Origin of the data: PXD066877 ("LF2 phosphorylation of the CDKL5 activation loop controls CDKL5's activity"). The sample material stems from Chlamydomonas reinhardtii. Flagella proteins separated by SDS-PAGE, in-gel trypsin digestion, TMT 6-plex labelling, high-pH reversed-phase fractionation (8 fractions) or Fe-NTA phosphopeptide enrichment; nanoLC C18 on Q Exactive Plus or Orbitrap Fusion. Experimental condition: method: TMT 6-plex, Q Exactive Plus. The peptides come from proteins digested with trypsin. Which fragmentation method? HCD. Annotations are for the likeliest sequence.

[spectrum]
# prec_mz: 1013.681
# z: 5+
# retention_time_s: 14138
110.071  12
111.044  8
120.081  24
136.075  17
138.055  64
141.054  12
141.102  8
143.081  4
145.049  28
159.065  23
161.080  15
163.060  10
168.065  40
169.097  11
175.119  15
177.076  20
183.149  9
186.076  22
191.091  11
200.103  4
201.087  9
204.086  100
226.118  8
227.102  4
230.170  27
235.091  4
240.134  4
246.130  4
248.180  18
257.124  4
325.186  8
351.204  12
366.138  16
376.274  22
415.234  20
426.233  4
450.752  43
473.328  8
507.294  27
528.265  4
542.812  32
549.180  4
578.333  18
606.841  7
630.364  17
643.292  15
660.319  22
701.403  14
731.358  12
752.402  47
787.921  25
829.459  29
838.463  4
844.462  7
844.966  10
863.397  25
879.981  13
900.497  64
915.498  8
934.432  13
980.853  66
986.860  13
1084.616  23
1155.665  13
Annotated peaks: -
Peptide: unassigned
Precursor neutral mass: 5063.369 Da